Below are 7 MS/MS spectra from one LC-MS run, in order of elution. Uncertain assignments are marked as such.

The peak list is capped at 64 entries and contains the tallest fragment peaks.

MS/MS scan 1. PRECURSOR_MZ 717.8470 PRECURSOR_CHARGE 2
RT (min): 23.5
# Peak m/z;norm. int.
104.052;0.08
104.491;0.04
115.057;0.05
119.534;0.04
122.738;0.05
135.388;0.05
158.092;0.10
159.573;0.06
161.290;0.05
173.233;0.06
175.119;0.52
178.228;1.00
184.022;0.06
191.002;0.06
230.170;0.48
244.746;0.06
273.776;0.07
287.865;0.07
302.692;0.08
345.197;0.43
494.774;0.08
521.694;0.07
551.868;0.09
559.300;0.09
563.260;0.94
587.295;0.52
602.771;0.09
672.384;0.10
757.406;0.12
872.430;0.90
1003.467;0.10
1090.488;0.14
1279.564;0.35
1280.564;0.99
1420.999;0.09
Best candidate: [TMT6plex]-DQNLGDMQER [fairly high, 90%]
Measured neutral mass: 1433.679 Da
Matched peaks: [(104.052, "imm. M"), (158.092, "y1-NH3"), (175.119, "y1"), (230.170, "whole tag"), (345.197, "b1"), (559.300, "a3"), (563.260, "y4"), (587.295, "b3"), (757.406, "b5"), (872.430, "b6"), (1003.467, "b7"), (1090.488, "y9")]

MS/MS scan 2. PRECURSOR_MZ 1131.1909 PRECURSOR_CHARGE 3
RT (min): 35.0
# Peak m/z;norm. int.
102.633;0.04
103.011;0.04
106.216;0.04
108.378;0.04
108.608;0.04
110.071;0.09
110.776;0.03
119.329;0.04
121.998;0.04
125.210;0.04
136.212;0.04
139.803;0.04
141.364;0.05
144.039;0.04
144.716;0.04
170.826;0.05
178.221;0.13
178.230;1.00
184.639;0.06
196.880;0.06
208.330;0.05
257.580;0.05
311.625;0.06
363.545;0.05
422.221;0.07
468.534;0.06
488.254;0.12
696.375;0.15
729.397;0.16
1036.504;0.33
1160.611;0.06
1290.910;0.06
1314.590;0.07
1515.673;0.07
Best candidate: [TMT6plex]-EELQNM[Oxidation]SADDLPDSASQAAHPQDSALSYR [low, 60%]
Measured neutral mass: 3390.551 Da
Matched peaks: [(110.071, "imm. H"), (488.254, "b2"), (696.375, "y6"), (729.397, "b4"), (1036.504, "y9")]

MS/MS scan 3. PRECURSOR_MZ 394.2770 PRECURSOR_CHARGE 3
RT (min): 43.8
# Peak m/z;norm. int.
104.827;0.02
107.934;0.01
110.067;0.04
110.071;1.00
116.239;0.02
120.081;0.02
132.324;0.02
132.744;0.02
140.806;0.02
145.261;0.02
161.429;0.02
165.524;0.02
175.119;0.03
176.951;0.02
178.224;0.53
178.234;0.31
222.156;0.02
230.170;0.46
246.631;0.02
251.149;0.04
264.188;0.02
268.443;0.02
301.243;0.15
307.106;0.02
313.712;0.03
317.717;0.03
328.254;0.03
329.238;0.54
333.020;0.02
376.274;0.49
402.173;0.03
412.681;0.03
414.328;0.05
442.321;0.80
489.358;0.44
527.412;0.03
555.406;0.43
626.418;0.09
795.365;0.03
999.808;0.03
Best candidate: unknown
Measured neutral mass: 1179.809 Da

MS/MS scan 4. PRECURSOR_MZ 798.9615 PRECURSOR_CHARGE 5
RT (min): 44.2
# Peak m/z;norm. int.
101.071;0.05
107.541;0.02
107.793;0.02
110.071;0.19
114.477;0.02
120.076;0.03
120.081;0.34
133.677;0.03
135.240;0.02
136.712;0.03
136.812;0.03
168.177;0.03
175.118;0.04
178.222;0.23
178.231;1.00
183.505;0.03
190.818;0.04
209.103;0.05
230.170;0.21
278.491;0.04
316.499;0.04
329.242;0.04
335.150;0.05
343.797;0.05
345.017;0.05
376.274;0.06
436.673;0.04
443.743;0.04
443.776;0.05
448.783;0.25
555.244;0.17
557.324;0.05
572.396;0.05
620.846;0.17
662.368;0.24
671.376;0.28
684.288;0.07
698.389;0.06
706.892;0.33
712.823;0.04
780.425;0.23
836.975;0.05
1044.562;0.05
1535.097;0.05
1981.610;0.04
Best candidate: none found
Measured neutral mass: 3989.771 Da

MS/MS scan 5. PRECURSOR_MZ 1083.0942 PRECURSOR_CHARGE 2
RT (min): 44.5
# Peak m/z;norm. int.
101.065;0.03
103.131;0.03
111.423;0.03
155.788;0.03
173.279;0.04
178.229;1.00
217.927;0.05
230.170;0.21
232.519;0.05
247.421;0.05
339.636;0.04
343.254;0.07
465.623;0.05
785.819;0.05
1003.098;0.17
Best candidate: not identified
Measured neutral mass: 2164.174 Da

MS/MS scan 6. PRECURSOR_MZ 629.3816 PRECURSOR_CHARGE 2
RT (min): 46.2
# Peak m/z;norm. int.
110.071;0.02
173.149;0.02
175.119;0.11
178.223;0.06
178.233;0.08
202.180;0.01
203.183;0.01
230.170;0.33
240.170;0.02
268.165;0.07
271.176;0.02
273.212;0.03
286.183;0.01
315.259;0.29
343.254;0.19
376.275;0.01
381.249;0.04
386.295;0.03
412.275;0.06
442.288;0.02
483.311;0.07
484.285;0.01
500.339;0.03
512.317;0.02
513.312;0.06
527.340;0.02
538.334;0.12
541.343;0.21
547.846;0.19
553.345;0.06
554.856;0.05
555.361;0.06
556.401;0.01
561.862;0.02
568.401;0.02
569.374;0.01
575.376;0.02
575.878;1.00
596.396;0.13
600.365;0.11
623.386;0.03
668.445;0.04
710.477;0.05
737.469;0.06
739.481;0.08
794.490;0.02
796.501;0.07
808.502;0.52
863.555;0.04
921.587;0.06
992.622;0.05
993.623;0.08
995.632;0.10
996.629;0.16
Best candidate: unknown
Measured neutral mass: 1256.749 Da

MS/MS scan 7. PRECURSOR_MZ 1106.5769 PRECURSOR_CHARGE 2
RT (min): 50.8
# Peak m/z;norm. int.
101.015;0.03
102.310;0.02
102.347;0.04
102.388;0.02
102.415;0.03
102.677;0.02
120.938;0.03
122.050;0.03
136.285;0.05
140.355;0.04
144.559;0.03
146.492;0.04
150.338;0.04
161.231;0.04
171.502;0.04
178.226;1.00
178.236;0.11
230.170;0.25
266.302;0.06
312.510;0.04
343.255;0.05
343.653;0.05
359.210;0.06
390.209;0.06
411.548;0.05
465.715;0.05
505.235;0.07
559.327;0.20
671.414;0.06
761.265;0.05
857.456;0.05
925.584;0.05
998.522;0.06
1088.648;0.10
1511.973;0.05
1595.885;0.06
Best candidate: none found
Measured neutral mass: 2211.139 Da

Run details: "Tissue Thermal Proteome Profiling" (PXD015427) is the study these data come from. Derived from Rattus norvegicus. The sample was digested using trypsin. Instrument: Q Exactive, HCD.